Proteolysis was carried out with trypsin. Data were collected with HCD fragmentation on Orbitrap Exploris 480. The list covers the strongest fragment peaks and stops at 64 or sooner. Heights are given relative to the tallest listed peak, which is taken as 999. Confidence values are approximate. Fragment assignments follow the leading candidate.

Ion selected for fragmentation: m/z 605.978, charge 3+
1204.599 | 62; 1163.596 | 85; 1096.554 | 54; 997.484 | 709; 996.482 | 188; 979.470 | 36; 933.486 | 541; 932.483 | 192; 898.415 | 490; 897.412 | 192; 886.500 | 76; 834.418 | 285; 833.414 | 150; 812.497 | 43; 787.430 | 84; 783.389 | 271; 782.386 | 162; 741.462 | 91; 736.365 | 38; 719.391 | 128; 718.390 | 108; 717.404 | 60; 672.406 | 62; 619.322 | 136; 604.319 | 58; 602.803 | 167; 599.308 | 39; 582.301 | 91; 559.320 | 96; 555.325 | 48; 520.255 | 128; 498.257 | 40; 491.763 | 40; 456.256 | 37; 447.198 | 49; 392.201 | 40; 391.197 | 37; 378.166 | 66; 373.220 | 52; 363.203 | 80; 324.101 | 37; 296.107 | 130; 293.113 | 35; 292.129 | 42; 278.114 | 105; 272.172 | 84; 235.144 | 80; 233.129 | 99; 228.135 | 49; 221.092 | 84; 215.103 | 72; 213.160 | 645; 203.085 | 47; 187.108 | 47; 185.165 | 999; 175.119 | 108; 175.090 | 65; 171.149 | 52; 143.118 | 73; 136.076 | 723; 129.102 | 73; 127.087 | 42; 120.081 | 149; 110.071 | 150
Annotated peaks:
447.198,y3 +HQY
498.257,y8 2+
1163.596,y10 +PA
582.301,y10 2+
221.092,b2 +YG
278.114,b3 +G
391.197,b4 +I
292.129,y2-H2O
293.113,y2-NH3
203.085,b2-H2O
363.203,a4
110.071,imm H
136.076,imm Y
Peptide call: YGGIYVPAHQAVIHQY
P(correct): 0.80
Lower-ranked matches: n/a
Precursor neutral mass: 1814.912 Da